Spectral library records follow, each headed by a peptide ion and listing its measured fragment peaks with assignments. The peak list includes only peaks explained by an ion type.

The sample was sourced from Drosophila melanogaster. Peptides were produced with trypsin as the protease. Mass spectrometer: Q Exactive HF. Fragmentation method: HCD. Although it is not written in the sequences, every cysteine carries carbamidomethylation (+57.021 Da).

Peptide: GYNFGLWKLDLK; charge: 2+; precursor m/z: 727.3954
193.097 [100][a2] 136.076 [79][imm(Y)] 260.197 [76][y2] 972.593 [63][y8] 147.113 [57][y1]
129.103 [55][y1-H2O] 120.081 [43][imm(F)] 802.480 [37][y6] 335.136 [35][b3] 221.092 [33][b2]
130.086 [31][y1-NH3] 234.124 [26][internal NF-CO] 159.092 [25][imm(W)] 1194.597 [22][b10] 1119.649 [21][y9]
616.404 [21][y5] 488.307 [19][y4] 375.220 [15][y3] 915.559 [13][y7] 1233.685 [13][y10]
543.291 [13][internal WKLD] 262.119 [13][internal NF]
Certainty: 0.99

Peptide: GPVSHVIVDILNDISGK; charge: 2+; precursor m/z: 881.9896
225.099 [100][internal SH] 1186.659 [99][y11] 291.166 [71][y3] 577.309 [69][b6] 129.102 [48][y1-H2O]
328.187 [43][internal IVD] 1285.729 [40][y12] 1073.591 [24][y10] 147.113 [23][y1] 404.247 [22][y4]
549.317 [20][a6] 1017.569 [20][b10] 859.485 [20][y8] 690.396 [18][b7] 904.487 [18][b9]
478.241 [18][b5] 974.513 [17][y9] 633.324 [17][y6] 229.117 [17][internal DI] 755.406 [16][y14++]
201.123 [15][internal IS] 1130.638 [15][b11] 1359.735 [15][b13] 789.459 [15][b8] 342.203 [15][internal DIL]
Certainty: 0.99

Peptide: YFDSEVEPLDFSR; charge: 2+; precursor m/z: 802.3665
136.076 [100][imm(Y)] 734.384 [84][y6] 283.144 [73][a2] 120.081 [46][imm(F)] 1293.599 [44][y11]
962.493 [43][y8] 863.429 [37][y7] 409.220 [33][y3] 1178.568 [31][y10] 175.119 [23][y1]
426.166 [14][b3] 311.139 [14][b2] 1091.532 [14][y9] 1073.521 [7][y9-H2O] 183.150 [7][internal PL-CO]
211.145 [6][internal PL] 201.123 [5][internal EV-CO] 229.118 [5][internal EV]
Certainty: 0.99

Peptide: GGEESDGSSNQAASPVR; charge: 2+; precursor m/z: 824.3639
1073.536 [100][y11] 458.271 [90][y4] 175.119 [86][y1] 929.478 [82][y9] 600.346 [75][y6]
371.241 [64][y3] 1275.580 [58][y13] 529.312 [30][y5] 842.442 [28][y8] 710.391 [27][y7-H2O]
244.093 [25][b3] 115.050 [22][b2] 1016.511 [20][y10]
Certainty: 0.99